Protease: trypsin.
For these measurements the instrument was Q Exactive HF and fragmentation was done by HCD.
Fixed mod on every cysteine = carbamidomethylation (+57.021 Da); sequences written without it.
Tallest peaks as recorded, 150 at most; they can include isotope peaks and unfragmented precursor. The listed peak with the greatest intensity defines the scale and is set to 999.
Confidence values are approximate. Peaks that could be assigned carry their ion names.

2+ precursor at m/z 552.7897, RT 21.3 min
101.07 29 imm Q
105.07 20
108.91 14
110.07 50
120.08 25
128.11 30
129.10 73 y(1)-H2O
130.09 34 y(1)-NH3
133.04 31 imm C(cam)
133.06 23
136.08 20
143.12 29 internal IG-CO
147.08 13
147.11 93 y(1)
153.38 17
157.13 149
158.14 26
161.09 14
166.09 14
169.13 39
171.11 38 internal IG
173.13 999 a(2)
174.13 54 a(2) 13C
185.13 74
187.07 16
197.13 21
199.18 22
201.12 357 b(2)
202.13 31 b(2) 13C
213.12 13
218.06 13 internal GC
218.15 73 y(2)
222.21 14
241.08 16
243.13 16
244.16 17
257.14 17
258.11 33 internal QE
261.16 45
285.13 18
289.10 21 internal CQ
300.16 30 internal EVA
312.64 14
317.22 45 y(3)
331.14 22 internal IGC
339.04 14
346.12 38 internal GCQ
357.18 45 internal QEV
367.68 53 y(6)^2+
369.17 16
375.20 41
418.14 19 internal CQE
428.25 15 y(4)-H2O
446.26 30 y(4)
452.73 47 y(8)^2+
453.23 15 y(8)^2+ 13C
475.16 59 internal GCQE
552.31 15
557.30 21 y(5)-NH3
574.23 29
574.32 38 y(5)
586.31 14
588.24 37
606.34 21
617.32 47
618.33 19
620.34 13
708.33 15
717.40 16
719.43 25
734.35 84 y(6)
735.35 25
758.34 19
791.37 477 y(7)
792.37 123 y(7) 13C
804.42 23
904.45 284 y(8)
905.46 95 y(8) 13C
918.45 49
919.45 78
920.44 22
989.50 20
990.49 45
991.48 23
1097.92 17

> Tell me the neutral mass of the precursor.
From (m/z − 1.00728) × 2 we get 1103.565 Da.

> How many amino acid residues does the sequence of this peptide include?
10 residues long.

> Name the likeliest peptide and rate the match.
- SIIGCQEVAK - secure, 99%

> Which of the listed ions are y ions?
y1, y2, y3, y4, y5, y6, y7 and y8.

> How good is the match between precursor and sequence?
The mass error is +0.3 ppm, as the calculated m/z is 552.7895.

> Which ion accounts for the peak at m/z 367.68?
m/z 367.68: y(6)^2+, the last 6 residues (CQEVAK), charge 2+.

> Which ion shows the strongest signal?
At m/z 173.13 the ion is a(2), which denotes the first 2 residues (SI), charge 1+, minus CO.